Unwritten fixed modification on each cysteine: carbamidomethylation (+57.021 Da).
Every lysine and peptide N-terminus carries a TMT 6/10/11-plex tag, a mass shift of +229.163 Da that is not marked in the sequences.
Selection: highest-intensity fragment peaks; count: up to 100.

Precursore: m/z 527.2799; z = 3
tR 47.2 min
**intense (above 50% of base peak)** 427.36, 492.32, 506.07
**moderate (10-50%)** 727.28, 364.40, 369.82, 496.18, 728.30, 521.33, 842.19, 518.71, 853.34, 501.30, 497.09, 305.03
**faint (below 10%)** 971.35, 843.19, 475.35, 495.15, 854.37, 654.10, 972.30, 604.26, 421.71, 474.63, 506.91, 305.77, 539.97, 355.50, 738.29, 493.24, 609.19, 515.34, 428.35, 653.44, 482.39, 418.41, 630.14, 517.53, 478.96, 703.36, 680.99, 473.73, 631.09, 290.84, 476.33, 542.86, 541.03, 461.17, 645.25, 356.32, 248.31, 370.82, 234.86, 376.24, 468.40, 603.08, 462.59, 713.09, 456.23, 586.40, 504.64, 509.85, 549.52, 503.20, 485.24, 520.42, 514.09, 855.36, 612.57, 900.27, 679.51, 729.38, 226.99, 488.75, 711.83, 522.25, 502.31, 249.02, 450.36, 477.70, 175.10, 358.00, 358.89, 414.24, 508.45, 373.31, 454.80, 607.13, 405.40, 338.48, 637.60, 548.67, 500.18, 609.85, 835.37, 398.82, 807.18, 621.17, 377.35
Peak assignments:
501.30	y4
727.28	y6 +PE
364.40	y6++
421.71	y7++ +D
971.35	y8 +E
542.86	y9++ +I
496.18	b2 +EH
609.19	b3 +I
305.03	b3++
738.29	b4 +E
369.82	b4++
853.34	b5 +D
427.36	b5++
604.26	b8++ +PEQ
703.36	b10++ +VV
521.33	p-H2O+++
497.09	b2 M+1
502.31	y4 M+1
728.30	y6 M+1
854.37	b5 M+1
972.30	y8 M+1
Likeliest peptide: EHIEDPEQVVR (prob. 0.99)
PTMs: only the fixed ones
Formula: C65[13C]4H111N18[15N]O23
Precursor error: -1.6 ppm
Explained intensity: 51%
Protein: Deoxyhypusine hydroxylase (Dohh, Q99LN9)
Location: 261-271
Observed mass: 1578.818 Da
Residues the ladder does not order: E1-H2, P6-E7

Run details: Biological source: Mus musculus. For digestion, trypsin was used. Fragmentation was done with CID. Low-resolution MS/MS; allow 0.5 m/z on fragment masses.